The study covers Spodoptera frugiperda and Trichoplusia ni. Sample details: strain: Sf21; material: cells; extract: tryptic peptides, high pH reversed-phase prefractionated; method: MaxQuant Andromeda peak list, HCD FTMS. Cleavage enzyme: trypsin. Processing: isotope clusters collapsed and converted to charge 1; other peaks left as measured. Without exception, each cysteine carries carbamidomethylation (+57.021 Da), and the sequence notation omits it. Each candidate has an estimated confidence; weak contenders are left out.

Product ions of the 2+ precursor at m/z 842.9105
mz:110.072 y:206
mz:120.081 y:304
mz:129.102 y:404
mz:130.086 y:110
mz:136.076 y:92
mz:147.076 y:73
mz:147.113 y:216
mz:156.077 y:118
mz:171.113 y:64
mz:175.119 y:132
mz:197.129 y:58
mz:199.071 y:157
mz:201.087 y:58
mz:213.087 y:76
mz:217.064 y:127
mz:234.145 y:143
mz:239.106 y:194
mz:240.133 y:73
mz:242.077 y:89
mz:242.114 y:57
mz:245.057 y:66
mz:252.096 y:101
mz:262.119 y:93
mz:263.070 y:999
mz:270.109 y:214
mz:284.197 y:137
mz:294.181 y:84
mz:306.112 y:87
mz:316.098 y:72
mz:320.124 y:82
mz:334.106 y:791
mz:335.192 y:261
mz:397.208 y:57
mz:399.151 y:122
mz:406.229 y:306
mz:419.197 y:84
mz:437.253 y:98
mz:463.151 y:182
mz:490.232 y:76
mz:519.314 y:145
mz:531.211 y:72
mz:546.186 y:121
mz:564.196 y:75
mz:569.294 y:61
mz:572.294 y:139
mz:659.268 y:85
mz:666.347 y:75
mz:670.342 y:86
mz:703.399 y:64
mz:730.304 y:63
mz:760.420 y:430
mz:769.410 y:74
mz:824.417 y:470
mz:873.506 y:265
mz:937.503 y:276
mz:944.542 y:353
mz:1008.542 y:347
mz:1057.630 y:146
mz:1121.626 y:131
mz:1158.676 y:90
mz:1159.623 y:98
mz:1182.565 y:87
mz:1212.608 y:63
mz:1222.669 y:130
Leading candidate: M(ox)DAETLALGTM(ox)IATSK 0.99
Modified residues: oxidation on M1 and oxidation on M11
Formula: C69H121N17O27S2
Calculated mass: 1683.8059 Da
Precursor error: +0.3 ppm
Bonds covered: 13 of 15
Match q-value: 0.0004
Neutral mass: 1683.806 Da
Residues whose order the peaks leave open: M1-D2, G9-T10
Peaks accounted for: 263.070: b2 | 334.106: b3 | 824.417: y8 | 760.420: y8-CH4SO | 129.102: y1-H2O | 944.542: y10-CH4SO | 1008.542: y10 | 406.229: y4 | 937.503: y9 | 873.506: y9-CH4SO | 335.192: y3 | 147.113: y1 | 270.109: b3-CH4SO | 463.151: b4 | 199.071: b2-CH4SO | 1057.630: y11-CH4SO | 519.314: y5 | 234.145: y2 | 1121.626: y11 | 1222.669: y12 | 399.151: b4-CH4SO | 546.186: b5-H2O | 130.086: y1-NH3 | 1158.676: y12-CH4SO | 306.112: a3 | 659.268: b6-H2O | 419.197: int LGTM(ox) | 564.196: b5 | 666.347: y6 | 316.098: b3-H2O | 245.057: b2-H2O | 703.399: y7-CH4SO | 171.113: int LG | 730.304: b7-H2O | 201.087: int AE